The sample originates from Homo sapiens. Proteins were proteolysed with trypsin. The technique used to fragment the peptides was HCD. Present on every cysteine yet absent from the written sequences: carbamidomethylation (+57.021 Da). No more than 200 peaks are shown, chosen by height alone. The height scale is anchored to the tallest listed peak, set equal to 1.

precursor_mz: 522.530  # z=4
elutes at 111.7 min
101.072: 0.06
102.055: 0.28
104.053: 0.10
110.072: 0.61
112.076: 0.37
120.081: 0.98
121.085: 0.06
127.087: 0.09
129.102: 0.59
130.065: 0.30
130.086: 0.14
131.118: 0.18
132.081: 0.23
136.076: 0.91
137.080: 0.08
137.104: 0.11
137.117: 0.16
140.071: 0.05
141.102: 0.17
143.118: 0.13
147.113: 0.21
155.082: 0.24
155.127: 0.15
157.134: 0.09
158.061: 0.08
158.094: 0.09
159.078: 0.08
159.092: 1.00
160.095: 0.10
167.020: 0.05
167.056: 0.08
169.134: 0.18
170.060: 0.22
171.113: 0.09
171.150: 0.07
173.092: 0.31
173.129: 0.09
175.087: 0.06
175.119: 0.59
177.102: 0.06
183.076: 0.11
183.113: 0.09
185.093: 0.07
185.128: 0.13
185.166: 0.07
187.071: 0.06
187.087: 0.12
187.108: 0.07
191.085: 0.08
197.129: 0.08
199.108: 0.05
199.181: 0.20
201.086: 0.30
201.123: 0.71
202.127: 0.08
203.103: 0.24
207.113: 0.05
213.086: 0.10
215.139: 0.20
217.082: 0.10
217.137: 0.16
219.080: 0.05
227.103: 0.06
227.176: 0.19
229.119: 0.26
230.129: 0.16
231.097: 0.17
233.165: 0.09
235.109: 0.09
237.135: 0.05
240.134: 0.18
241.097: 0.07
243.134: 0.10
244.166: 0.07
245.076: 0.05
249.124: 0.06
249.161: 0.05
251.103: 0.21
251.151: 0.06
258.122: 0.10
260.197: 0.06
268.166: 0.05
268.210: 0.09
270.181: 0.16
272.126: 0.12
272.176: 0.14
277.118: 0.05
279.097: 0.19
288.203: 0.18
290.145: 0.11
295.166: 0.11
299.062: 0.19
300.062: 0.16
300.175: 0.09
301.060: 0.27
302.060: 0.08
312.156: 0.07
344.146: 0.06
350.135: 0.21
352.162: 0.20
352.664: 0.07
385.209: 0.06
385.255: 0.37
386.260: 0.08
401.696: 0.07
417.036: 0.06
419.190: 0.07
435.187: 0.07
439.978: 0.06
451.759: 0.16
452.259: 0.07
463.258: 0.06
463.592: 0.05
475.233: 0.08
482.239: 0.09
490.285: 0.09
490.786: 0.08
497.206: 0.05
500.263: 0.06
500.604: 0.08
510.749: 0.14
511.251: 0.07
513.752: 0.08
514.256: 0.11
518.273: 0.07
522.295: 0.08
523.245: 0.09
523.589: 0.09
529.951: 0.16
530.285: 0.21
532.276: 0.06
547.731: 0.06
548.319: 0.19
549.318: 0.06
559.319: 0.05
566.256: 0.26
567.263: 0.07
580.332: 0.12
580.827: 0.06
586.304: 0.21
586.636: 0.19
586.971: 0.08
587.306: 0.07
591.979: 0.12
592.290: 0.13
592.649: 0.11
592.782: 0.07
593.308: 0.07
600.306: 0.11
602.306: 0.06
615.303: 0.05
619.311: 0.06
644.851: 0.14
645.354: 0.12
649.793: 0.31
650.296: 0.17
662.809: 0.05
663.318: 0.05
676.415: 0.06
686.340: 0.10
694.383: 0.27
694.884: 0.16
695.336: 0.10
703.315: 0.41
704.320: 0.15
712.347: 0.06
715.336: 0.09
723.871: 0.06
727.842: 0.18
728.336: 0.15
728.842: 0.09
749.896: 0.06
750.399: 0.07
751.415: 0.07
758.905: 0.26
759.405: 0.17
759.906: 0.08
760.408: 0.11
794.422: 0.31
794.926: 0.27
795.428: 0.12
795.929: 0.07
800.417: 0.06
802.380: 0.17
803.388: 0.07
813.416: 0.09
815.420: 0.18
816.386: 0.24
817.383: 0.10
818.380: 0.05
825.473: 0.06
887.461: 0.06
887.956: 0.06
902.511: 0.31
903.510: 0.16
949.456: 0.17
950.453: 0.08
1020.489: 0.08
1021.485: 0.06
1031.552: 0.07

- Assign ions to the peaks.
  y1 175.119
y2 288.203
y3 385.255
y4 548.319
y5 676.415
y7 902.511
y7^2+ 451.759
y8 1031.552
y9^2+ 580.332
y10^2+ 644.851
y11^2+ 694.383
y11^3+ 463.258
y12^2+ 758.905
y13^2+ 794.422
y13^3+ 529.951
y14^2+ 887.461
y14^3+ 591.979
b2 201.086
y1-NH3 158.094
y12-H2O^2+ 749.896
y12-NH3^2+ 750.399
b2-H2O 183.076
b4-H2O 482.239
a1 102.055
a2 173.092
prec-NH3^4+ 518.273
immonium Y 136.076
immonium W 159.092
immonium Y isotope 137.080
immonium W isotope 160.095
y3 isotope 386.260
y7^2+ isotope 452.259
y11^3+ isotope 463.592
y13^3+ isotope 530.285
y4 isotope 549.318
y10^2+ isotope 645.354
y11^2+ isotope 694.884
y12^2+ isotope 759.405
y12^2+ 2nd isotope 759.906
y12^2+ 3rd isotope 760.408
y13^2+ isotope 794.926
y13^2+ 2nd isotope 795.428
y13^2+ 3rd isotope 795.929
y14^2+ isotope 887.956
y7 isotope 903.510

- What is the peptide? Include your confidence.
  #1 EAIWAEVEKEPEKYPLR - 90%

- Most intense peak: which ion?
  m/z 159.092, ion immonium W, the immonium ion of tryptophan.